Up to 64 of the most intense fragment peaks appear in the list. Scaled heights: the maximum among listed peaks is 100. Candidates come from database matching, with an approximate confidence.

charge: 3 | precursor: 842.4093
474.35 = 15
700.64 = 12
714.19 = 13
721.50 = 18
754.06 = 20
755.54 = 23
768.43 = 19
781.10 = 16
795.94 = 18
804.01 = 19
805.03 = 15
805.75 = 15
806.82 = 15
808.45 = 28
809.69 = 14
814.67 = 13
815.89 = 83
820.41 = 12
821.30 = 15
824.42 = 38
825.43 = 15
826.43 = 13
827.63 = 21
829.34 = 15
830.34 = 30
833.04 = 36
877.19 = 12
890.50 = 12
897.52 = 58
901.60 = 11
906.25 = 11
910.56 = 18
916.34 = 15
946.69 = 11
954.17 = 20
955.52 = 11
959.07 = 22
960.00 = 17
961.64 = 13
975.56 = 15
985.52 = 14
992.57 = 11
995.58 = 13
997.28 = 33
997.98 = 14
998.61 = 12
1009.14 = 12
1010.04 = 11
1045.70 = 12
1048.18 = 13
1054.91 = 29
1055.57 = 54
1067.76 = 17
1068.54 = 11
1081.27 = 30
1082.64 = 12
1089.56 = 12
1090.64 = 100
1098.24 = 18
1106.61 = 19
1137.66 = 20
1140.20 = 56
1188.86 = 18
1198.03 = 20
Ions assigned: 1090.64 y18++, 815.89 y13++, 897.52 y14++, 1140.20 y19++, 997.28 y16++, 954.17 y15++
Likeliest peptide: MDVADSLYSEVSNIWYNHLLR
ID confidence: 90%
Mods: none
Calculated monoisotopic mass: 2524.2057 Da
Bonds covered: 6 of 20
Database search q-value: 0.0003
Protein match: MYND-type domain-containing protein (CGI_10014058, K1PK64)
Order taken from the database: M1-D2, A4-D5, S9-R21

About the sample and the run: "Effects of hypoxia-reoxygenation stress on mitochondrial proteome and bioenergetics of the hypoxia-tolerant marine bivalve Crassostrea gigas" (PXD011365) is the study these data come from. Sample origin: Magallana gigas. Conditions of this sample: material: gill mitochondria; extract: phosphoprotein-enriched mitochondrial proteins. Proteins were subjected to digestion with trypsin. Fragment m/z values are accurate only to about 0.5.